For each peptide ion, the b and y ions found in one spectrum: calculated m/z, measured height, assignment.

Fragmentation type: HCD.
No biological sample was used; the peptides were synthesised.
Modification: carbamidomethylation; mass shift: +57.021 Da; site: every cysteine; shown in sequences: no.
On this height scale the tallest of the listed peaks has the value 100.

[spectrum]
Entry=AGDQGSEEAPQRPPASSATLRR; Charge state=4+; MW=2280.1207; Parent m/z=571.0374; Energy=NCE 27
129.066 3.4 b2
175.119 1.5 y1
244.093 13.2 b3
372.151 6.4 b4
429.173 1.2 b5
479.608 11.6 y13+++
503.287 11.2 y14+++
516.205 0.9 b6
528.301 1.8 y10++
546.301 11.8 y15+++
589.315 13.4 y16+++
618.326 29.8 y17+++
637.333 100.0 y18+++
680.019 11.9 y19+++
718.361 7.8 y20+++
718.908 1.8 y13++
737.368 5.6 y21+++

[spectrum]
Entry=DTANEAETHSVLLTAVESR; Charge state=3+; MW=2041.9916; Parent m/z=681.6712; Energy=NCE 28
175.119 4.8 y1
217.082 38.8 b2
245.635 2.0 y4++
262.151 24.4 y2
288.119 5.0 b3
331.677 5.4 y6++
388.219 2.4 y7++
391.194 16.6 y3
402.162 6.5 b4
444.761 1.0 y8++
485.199 2.1 b9++
490.262 41.0 y4
528.715 3.5 b10++
531.205 12.8 b5
561.299 53.1 y5
578.249 4.5 b11++
602.242 2.2 b6
606.341 9.5 y11++
634.791 5.4 b12++
656.865 9.4 y12++
662.347 100.0 y6
691.333 1.8 b13++
721.386 7.7 y13++
731.284 1.3 b7
741.857 2.9 b14++
756.904 38.5 y14++
775.431 48.8 y7
821.426 22.8 y15++
826.910 1.1 b16++
832.332 0.8 b8
878.447 53.8 y16++
888.515 38.7 y8
913.966 62.5 y17++
987.583 9.7 y9
1056.423 4.5 b10
1074.615 17.4 y10
1155.491 12.6 b11
1211.674 5.7 y11
1268.575 15.5 b12
1312.722 2.9 y12
1381.659 3.3 b13
1441.765 1.2 y13

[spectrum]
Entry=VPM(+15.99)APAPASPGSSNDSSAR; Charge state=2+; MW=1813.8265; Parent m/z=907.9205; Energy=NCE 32
175.119 4.5 y1
197.128 9.5 b2
344.164 15.3 b3
415.201 31.5 b4
420.220 23.2 y4
532.734 7.8 y11++
583.291 16.8 b6
616.779 30.7 y13++
652.297 7.9 y14++
700.824 27.7 y15++
736.322 23.1 y7
736.342 23.1 y16++
858.386 23.1 y18++
880.375 10.5 y9
977.428 55.1 y10
1064.460 25.0 y11
1232.550 85.0 y13
1303.587 13.4 y14
1400.640 100.0 y15
1471.677 18.9 y16

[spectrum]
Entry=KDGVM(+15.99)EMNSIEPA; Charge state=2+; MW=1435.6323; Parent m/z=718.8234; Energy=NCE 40
187.108 100.0 y2
244.129 10.7 b2
301.151 1.7 b3
338.652 1.8 b6++
504.710 1.4 b9++
547.254 1.9 b5
630.309 1.2 y6
676.297 5.0 b6
807.338 2.2 b7
921.380 1.7 b8
1008.412 3.7 b9

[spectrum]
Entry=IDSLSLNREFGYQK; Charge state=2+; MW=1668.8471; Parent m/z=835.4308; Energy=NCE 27
147.113 20.9 y1
229.118 11.4 b2
275.171 17.2 y2
316.150 20.3 b3
438.235 6.2 y3
495.256 18.2 y4
616.817 2.1 b11++
621.317 7.8 y10++
642.325 13.6 y5
677.859 5.6 y11++
721.375 100.0 y12++
762.378 4.9 b13++
771.367 4.2 y6
778.889 18.5 y13++
899.495 6.3 b8
927.468 3.4 y7
1028.537 13.7 b9
1041.511 10.1 y8
1154.595 8.1 y9
1175.605 13.3 b10
1232.627 12.5 b11
1241.627 18.6 y10
1354.711 2.8 y11
1395.690 29.1 b12
1441.743 2.5 y12
1523.749 16.1 b13
1556.770 2.6 y13

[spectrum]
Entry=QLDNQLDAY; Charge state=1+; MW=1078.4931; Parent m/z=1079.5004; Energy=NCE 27
242.150 21.6 b2
357.177 23.5 b3
471.220 100.0 b4
599.278 40.9 b5
712.362 36.4 b6
827.389 33.1 b7
898.427 39.6 b8

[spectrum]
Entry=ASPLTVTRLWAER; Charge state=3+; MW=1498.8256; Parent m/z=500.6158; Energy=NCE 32
159.076 6.9 b2
175.119 8.1 y1
256.129 0.3 b3
304.162 0.4 y2
375.199 1.5 y3
415.735 0.5 y6++
466.259 5.2 y7++
515.793 12.8 y8++
561.278 2.2 y4
566.317 100.0 y9++
622.859 55.8 y10++
671.385 64.2 y11++
674.362 2.3 y5
714.902 2.6 y12++

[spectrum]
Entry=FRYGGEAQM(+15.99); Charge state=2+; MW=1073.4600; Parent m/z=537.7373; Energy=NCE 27
166.053 83.4 y1
294.112 11.2 y2
304.177 10.4 b2
355.666 2.5 b6++
365.149 6.6 y3
391.185 7.9 b7++
455.214 4.2 b8++
467.240 2.9 b3
524.262 3.8 b4
551.213 0.9 y5
581.283 5.8 b5
608.234 0.9 y6
710.326 47.2 b6
771.298 4.3 y7
781.363 66.3 b7
909.421 100.0 b8
927.399 1.0 y8

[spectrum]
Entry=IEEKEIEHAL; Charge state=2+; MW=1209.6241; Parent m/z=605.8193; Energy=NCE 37
132.102 22.4 y1
203.139 26.5 y2
243.134 100.0 b2
340.198 88.0 y3
372.177 17.9 b3
420.235 9.6 y7++
469.241 33.7 y4
484.756 6.9 y8++
500.271 23.1 b4
504.753 23.4 b8++
540.272 22.8 b9++
549.277 7.8 y9++
582.325 19.9 y5
629.314 44.7 b5
711.367 32.0 y6
742.398 12.1 b6
839.462 28.4 y7
871.441 34.2 b7
968.505 25.8 y8
1008.500 2.9 b8
1079.537 7.3 b9
1097.547 15.4 y9

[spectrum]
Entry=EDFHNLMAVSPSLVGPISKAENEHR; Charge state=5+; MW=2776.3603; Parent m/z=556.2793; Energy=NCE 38
147.745 1.7 y3+++
175.119 50.0 y1
312.178 45.8 y2
394.207 14.7 y10+++
413.214 4.0 y11+++
441.220 6.7 y3
442.223 15.6 y7++
479.708 3.9 b8++
485.739 46.6 y8++
529.204 9.1 b4
542.281 22.1 y9++
555.263 32.3 y4
572.758 4.9 b10++
590.807 49.2 y10++
619.318 86.7 y11++
643.247 30.4 b5
668.852 34.4 y12++
684.306 34.5 y5
712.381 4.4 y20+++
725.394 8.7 y13++
755.343 100.0 y6
756.331 72.6 b6
768.910 16.8 y14++
817.436 4.2 y15++
883.438 35.2 y7
883.446 35.2 y24+++
887.372 26.4 b7
958.409 37.7 b8
970.470 79.6 y8
1057.477 18.1 b9
1083.554 15.6 y9
1144.509 5.3 b10
1180.607 8.3 y10
1237.628 14.4 y11

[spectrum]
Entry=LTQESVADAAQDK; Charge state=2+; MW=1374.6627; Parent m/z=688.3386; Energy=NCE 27
147.113 3.8 y1
215.139 20.8 b2
262.140 9.4 y2
343.198 9.7 b3
390.198 12.4 y3
461.235 15.2 y4
472.240 19.4 b4
532.273 25.1 y5
559.272 8.1 b5
581.273 44.0 y11++
631.797 19.9 y12++
647.299 38.3 y6
658.341 7.1 b6
718.337 100.0 y7
729.378 3.0 b7
817.405 37.3 y8
844.405 3.7 b8
904.437 87.9 y9
915.442 2.2 b9
986.479 0.8 b10
1033.480 72.6 y10
1114.537 0.7 b11
1161.538 27.2 y11
1229.564 1.1 b12
1262.586 4.7 y12